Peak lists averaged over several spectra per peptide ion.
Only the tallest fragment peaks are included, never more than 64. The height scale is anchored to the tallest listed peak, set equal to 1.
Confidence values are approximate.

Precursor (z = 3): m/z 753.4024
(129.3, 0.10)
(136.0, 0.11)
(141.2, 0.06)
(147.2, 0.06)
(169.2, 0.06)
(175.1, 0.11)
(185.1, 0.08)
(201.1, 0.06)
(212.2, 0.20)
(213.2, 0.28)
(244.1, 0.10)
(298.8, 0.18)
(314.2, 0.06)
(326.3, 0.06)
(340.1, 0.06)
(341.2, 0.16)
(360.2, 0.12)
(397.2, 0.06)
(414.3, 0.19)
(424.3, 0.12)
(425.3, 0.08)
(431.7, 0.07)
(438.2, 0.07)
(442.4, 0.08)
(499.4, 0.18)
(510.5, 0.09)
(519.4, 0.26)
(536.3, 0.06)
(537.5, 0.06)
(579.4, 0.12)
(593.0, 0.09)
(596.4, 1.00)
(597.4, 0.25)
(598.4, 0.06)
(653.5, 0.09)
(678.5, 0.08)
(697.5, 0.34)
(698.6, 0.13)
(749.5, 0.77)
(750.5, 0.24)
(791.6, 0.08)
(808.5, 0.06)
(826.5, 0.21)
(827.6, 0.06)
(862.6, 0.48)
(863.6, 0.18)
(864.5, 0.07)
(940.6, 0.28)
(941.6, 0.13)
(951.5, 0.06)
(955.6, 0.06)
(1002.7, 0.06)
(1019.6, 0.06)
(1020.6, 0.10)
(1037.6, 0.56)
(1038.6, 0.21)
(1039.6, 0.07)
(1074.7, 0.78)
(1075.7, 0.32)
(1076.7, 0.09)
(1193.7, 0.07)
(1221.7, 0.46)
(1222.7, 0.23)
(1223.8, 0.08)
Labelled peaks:
141.2	a_2
169.2	b_2
175.1	y_1
298.8	y_5²⁺
424.3	b_4
499.4	y_4
519.4	y_9²⁺
579.4	y_5-NH3
593.0	y_10²⁺
596.4	y_5
597.4	y_5 isotope
697.5	y_6
698.6	y_6 isotope
749.5	b_7
750.5	b_7 isotope
808.5	y_7-H2O
826.5	y_7
827.6	y_7 isotope
862.6	b_8
863.6	b_8 isotope
940.6	y_8
941.6	y_8 isotope
1019.6	y_9-H2O
1020.6	y_9-NH3
1037.6	y_9
1038.6	y_9 isotope
1074.7	b_10
1075.7	b_10 isotope
1221.7	b_11
1222.7	b_11 isotope
Putative IDs: {"APVRPLDIPDFPNETPPNLR": "very strong"}
Matched intensity: 72% | Backbone bonds with an ion: 12 of 19 | Stretches of unproven order: A1-P2, V3-R4, P5-D7, P9-D10, P17-L19

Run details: The sample was taken from Zea mays. Frag. method: HCD. The fragment scans are low resolution (about ±0.5 m/z).